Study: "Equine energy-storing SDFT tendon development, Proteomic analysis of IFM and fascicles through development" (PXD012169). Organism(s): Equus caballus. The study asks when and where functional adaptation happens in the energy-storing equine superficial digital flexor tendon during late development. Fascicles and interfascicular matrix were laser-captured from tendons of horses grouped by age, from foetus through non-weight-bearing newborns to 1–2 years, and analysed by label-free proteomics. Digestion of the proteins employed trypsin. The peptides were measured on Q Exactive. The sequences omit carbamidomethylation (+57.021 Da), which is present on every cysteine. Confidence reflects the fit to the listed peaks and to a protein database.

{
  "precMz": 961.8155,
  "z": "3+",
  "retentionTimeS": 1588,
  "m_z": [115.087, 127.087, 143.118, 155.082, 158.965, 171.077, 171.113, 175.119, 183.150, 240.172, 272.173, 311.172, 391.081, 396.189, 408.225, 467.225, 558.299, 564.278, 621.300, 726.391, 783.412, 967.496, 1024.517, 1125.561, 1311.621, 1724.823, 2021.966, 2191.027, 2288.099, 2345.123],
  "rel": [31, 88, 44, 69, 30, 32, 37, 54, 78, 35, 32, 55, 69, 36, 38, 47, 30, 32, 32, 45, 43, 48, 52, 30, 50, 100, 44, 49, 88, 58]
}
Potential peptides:
* GLTGPIGPP(ox)GPAGAP(ox)GDKGETGPSGPAGPTGAR (prob. 35%)
Observed mass: 2882.425 Da
Annotation: 175.12 = y1; 558.30 = y6; 726.39 = y8; 783.41 = y9; 967.50 = y11; 1024.52 = y12; 1125.56 = y13; 1311.62 = y15; 1724.82 = y19; 2191.03 = y25; 2288.10 = y26; 2345.12 = y27; 171.11 = b2; 311.17 = b4-H2O; 408.23 = b5-H2O; 143.12 = a2; 127.09 = int(GP-CO); 155.08 = int(GP); 171.08 = int(P(ox)G); 396.19 = int(P(ox)GPAG); 467.23 = int(P(ox)GPAGA)